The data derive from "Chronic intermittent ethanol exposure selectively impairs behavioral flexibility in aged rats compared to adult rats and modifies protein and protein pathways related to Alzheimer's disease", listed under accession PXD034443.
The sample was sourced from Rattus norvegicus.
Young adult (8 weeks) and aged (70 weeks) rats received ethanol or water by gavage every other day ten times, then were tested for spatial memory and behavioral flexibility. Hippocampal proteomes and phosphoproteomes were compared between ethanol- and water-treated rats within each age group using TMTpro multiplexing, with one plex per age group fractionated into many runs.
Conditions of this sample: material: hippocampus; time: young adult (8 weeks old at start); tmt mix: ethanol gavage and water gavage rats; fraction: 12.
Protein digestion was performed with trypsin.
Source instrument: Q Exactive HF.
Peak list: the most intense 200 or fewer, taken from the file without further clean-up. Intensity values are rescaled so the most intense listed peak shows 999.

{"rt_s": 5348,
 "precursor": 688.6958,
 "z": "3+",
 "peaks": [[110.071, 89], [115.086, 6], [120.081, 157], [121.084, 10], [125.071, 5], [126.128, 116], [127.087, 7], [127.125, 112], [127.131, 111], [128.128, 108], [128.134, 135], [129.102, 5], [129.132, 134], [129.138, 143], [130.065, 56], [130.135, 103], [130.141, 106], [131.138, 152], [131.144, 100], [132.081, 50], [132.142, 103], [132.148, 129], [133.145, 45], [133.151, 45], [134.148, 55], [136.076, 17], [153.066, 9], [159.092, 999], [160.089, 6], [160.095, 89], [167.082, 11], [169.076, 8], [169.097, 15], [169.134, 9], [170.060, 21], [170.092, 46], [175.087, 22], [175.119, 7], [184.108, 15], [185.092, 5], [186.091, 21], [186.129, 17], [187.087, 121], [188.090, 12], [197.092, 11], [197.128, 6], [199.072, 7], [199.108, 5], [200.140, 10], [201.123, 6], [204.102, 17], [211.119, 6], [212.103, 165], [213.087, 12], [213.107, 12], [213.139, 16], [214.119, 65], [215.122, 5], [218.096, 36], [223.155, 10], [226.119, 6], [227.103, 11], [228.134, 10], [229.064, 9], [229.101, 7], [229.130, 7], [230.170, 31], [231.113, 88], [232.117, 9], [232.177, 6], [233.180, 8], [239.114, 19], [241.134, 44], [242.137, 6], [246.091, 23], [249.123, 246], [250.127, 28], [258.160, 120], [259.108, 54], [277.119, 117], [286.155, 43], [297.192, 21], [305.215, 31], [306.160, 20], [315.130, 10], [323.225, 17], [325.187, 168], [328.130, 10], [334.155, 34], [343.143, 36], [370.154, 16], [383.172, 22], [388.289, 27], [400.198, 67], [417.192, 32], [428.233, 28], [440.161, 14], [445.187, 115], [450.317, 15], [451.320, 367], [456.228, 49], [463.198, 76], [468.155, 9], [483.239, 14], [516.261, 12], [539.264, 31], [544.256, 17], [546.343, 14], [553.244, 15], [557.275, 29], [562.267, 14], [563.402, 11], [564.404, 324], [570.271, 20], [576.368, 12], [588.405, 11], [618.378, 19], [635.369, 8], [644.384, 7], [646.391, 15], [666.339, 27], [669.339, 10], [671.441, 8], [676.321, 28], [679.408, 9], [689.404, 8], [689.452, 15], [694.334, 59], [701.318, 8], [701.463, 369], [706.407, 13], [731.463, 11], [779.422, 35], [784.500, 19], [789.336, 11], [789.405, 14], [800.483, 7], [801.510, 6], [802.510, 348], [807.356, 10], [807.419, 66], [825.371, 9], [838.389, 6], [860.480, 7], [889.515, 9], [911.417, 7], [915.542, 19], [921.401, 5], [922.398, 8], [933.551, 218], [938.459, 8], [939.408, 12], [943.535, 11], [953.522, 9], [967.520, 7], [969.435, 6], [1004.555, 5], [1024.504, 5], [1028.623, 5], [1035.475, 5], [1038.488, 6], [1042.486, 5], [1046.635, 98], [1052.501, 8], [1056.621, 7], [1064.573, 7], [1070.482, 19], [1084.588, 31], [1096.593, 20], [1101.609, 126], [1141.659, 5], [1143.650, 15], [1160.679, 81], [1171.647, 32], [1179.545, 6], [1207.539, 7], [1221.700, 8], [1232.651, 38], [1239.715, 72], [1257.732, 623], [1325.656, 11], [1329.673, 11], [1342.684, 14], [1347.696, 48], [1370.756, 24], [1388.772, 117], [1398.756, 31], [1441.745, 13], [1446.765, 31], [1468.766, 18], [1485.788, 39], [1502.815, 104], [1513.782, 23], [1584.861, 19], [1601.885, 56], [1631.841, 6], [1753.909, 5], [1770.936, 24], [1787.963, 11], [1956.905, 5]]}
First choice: EFWVNMPNLMTHLK(+304.21) (confidence 99%)
Modified residues: a TMTpro tag on K14
Theoretical neutral mass: 2063.0657 Da
Error: -0.1 ppm
Backbone bonds with an ion: 12 of 13
Neutral mass: 2063.066 Da
Order taken from the database: E1-F2
Assignments: 110.071: imm H, 120.081: imm F, 121.084: imm F iso1, 126.128: reporter ion, 127.125: reporter ion, 127.131: reporter ion, 128.128: reporter ion, 128.134: reporter ion, 129.132: reporter ion, 129.138: reporter ion, 130.135: reporter ion, 130.141: reporter ion, 131.138: reporter ion, 131.144: reporter ion, 132.142: reporter ion, 132.148: reporter ion, 133.145: reporter ion, 133.151: reporter ion, 134.148: reporter ion, 159.092: imm W, 160.095: imm W iso1, 184.108: internal PN-CO, 200.140: internal NL-CO, 211.119: internal TH-CO, 212.103: internal PN, 213.107: internal PN iso1, 214.119: internal VN, 215.122: internal VN iso1, 218.096: internal NM-CO, 228.134: internal NL, 229.101: internal MP, 239.114: internal TH, 246.091: internal NM, 249.123: a_2, 250.127: a_2 iso1, 258.160: internal WV-CO, 259.108: b_2-H2O, 277.119: b_2, 286.155: internal WV, 305.215: whole tag, 306.160: internal FW-CO, 325.187: internal PNL, 334.155: internal FW, 343.143: internal NMP, 370.154: internal MTH, 400.198: internal WVN, 445.187: b_3-H2O, 451.320: y_1, 456.228: internal MPNL, 463.198: b_3, 483.239: internal LMTH, 544.256: b_4-H2O, 557.275: internal PNLMT, 562.267: b_4, 564.404: y_2, 694.334: internal PNLMTH, 701.463: y_3, 784.500: y_4-H2O, 789.336: b_6-H2O, 802.510: y_4, 807.356: b_6, 915.542: y_5-H2O, 933.551: y_5, 1028.623: y_6-H2O, 1046.635: y_6, 1143.650: y_7-NH3, 1160.679: y_7, 1239.715: y_8-H2O, 1257.732: y_8, 1370.756: y_9-H2O, 1388.772: y_9, 1485.788: y_10-NH3, 1502.815: y_10, 1584.861: y_11-NH3, 1601.885: y_11, 1770.936: y_12-NH3, 1787.963: y_12